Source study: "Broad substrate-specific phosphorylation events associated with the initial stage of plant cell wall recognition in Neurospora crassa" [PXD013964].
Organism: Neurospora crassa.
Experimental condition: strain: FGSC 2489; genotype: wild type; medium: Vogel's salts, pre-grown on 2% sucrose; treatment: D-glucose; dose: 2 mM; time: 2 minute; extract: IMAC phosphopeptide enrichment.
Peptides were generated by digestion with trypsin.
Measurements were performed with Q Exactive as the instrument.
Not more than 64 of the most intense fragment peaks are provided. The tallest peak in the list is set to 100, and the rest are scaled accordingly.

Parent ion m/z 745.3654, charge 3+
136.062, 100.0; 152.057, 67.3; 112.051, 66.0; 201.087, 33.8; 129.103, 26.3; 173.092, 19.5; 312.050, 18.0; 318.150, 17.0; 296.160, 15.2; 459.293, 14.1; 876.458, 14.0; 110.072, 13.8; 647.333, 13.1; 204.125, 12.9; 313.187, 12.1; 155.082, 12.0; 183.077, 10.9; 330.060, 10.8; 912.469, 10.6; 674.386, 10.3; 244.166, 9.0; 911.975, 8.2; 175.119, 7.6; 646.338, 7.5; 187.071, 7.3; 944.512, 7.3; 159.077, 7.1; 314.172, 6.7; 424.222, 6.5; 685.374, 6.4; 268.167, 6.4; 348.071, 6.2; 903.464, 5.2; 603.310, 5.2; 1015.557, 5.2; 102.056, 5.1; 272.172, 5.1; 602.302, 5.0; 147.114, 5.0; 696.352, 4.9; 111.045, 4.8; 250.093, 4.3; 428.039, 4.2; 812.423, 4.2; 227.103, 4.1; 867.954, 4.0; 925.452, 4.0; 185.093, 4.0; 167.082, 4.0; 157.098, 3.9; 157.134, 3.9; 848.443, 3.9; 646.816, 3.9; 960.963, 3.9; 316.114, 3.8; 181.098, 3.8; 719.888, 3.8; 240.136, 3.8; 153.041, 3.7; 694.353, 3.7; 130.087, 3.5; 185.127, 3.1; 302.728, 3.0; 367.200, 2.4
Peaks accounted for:
- 102.06: a1
- 129.10: y1-H2O
- 130.09: y1-NH3
- 147.11: y1
- 173.09: a2
- 183.08: b2-H2O
- 201.09: b2
- 296.16: b3-H2O
- 313.19: internal PSK
- 314.17: b3
- 367.20: b4-H2O
- 424.22: b5-H2O
- 459.29: y4
- 674.39: y7
- 685.37: y15(2+)
- 696.35: b16-H3PO4(2+)
- 719.89: y16-H3PO4(2+)
- 812.42: y18-H3PO4(2+)
- 876.46: y20-H3PO4(2+)
- 911.98: y21-H3PO4(2+)
- 912.47: y21-H3PO4(2+) M+1
- 925.45: y20(2+)
- 944.51: y11
- 960.96: y21(2+)
- 1015.56: y12
Peptide call: EALAGANAS(ph)PEKAGAAAGGTPSKK 0.99
Modified residues: phosphorylation on S9; Molecular formula: C90H153N28O36P; Theoretical neutral mass: 2233.0740 Da; Mass error: +0.2 ppm; Backbone bonds with an ion: 9 of 23; From protein: SAGA complex subunit Spt7 (bdp-2, Q7S592); Location: 1083-1106; Stretches of unproven order: E1-A2, G5-S9, P10-K12, G14-A17, G18-T20, P21-K23